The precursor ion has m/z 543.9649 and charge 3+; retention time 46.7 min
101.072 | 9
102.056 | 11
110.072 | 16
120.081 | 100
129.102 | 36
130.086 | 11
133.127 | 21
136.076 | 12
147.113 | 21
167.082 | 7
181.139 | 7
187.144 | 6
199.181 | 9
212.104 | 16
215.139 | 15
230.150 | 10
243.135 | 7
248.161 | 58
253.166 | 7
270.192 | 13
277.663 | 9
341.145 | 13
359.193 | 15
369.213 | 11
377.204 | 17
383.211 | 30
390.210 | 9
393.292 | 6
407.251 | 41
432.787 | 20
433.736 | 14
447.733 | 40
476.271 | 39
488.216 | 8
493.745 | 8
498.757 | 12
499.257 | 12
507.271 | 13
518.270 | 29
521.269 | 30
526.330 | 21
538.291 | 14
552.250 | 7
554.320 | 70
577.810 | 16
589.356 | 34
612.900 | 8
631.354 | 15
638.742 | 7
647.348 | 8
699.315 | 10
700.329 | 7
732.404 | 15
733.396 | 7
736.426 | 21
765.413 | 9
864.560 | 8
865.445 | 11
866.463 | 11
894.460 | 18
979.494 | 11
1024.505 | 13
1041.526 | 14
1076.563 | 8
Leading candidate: IRHFPNEFIVETK [99%]
Monoisotopic mass: 1628.8675 Da | Precursor error: +3.3 ppm | Cleavages seen: 10 of 12 | Source protein: Integral membrane protein 2A (ITM2A, O43736) | Position in protein: 247-259 | Species: Homo sapiens | Neutral mass: 1628.873 Da | Stretches of unproven order: I1-R2, P5-N6
Matched peaks:
m/z 102.06: immonium E
m/z 110.07: immonium H
m/z 120.08: immonium F
m/z 129.10: y1-H2O
m/z 130.09: y1-NH3
m/z 147.11: y1
m/z 212.10: internal PN
m/z 230.15: y2-H2O
m/z 248.16: y2
m/z 253.17: b2-NH3
m/z 270.19: b2
m/z 277.66: b4(2+)
m/z 341.15: internal PNE
m/z 359.19: y3-H2O
m/z 377.20: y3
m/z 383.21: b6(2+)
m/z 407.25: b3
m/z 447.73: b7(2+)
m/z 476.27: y4
m/z 488.22: internal FPNE
m/z 521.27: b8(2+)
m/z 538.29: p-NH3(3+)
m/z 554.32: b4
m/z 577.81: b9(2+)
m/z 589.36: y5
m/z 736.43: y6
m/z 765.41: b6
m/z 866.46: a7
m/z 894.46: b7
m/z 1024.51: b8-NH3
m/z 1041.53: b8
m/z 1076.56: y9

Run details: The sample material stems from Homo sapiens. The sample: extract: whole proteome; method: triplex SILAC (light/medium/heavy), basic reversed-phase fractionation, Q Exactive; silac mix: light DMSO, medium lenalidomide 1 uM, heavy lenalidomide 10 uM; fraction: 11. Enzyme: trypsin. Fragmented using HCD.